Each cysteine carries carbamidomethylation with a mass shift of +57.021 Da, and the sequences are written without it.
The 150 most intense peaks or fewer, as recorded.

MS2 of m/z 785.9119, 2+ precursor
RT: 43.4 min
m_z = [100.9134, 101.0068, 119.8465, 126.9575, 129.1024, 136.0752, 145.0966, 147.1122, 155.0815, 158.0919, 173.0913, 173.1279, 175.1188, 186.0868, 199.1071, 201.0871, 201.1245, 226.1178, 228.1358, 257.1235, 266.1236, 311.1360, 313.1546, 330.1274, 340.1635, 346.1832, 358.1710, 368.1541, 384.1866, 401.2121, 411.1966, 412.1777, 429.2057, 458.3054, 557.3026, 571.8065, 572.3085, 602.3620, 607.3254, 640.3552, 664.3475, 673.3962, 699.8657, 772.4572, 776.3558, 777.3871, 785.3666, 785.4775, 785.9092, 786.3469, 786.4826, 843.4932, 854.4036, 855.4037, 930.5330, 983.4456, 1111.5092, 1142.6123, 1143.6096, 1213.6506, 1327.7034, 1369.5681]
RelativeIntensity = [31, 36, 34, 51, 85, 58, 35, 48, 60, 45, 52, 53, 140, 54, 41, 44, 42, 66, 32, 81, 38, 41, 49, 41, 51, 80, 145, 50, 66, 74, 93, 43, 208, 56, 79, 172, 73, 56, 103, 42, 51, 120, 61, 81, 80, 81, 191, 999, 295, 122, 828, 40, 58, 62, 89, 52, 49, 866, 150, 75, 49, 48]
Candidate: ATANAPDSAVAGELKR
Conf.: 99%
Modified residues: none
Molecular formula: C65H111N21O24
Theoretical neutral mass: 1569.8111 Da
Bonds covered: 10 of 15
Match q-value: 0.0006
Precursor neutral mass: 1569.809 Da
Stretches of unproven order: A1-T2, P6-D7, G12-K15
Assigned peaks: 1142.6123 is y11; 785.9092 is p++; 429.2057 is b5; 571.8065 is y11++; 1143.6096 is y11 M+1; 358.1710 is b4; 175.1188 is y1; 673.3962 is y6; 607.3254 is y12++; 411.1966 is b5-H2O; 930.5330 is y9; 772.4572 is y7; 257.1235 is internal-ANA; 777.3871 is p-NH3++; 1213.6506 is y12; 401.2121 is a5; 572.3085 is y11++ M+1; 226.1178 is b3-H2O; 699.8657 is y14++; 155.0815 is b2-H2O; 602.3620 is y5; 186.0868 is internal-AN; 173.0913 is b2; 664.3475 is y13++; 340.1635 is b4-H2O; 1327.7034 is y13; 158.0919 is y1-NH3; 412.1777 is b5-NH3; 843.4932 is y8; 145.0966 is a2

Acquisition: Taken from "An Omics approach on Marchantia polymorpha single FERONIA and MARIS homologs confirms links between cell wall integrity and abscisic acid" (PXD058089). The sample material stems from Marchantia polymorpha. Recorded for this sample: run type: fraction series; material: thallus with rhizoids; pooled conditions: Tak-1, Tak-2, Mpfer-1, Mpmri-1; extract: strong cation exchange fractionation; fraction: SCX fraction 5. Proteolysis: trypsin. How were the spectra acquired? On Q Exactive Plus, using HCD.